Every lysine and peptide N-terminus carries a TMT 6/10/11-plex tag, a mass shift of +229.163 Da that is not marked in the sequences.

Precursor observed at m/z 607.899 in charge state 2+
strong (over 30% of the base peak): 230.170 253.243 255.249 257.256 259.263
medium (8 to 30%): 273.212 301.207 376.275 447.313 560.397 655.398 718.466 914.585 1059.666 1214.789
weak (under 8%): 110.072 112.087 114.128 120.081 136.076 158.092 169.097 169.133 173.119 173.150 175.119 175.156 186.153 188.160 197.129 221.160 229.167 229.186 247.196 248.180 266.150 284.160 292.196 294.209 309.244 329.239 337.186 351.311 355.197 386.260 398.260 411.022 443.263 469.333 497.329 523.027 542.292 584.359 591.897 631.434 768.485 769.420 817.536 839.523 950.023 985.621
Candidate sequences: {"APVSALAK": "high, 99%"}
Modified residues: only the fixed ones
Calculated mass: 1213.7800 Da
Matched intensity: 45%
Bonds covered: 7 of 7
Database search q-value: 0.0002
Species: Pisum sativum
Precursor neutral mass: 1213.783 Da
Order not fixed by the main ion series: none
Marked peaks: whole tag = 230.170; b1 = 301.207; y7 = 914.585; a1 = 273.212; precursor = 1214.789; y1 = 376.275; y2 = 447.313; y5 = 718.466; b5 = 655.398; y3 = 560.397; internal PVSA = 355.197; b4 = 584.359; y4 = 631.434; internal PVS = 284.160; a3 = 469.333; y6 = 817.536; b6 = 768.485; b2 = 398.260; b3 = 497.329; b7 = 839.523; internal PVS-H2O = 266.150

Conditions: Sample organism: Lathyrus oleraceus subsp. oleraceus. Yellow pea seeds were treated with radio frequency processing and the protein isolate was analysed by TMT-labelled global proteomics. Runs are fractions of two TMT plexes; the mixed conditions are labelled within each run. Sample conditions: material: seed protein isolate. The proteins had been digested by trypsin. The experiment used Q Exactive as its mass spectrometer.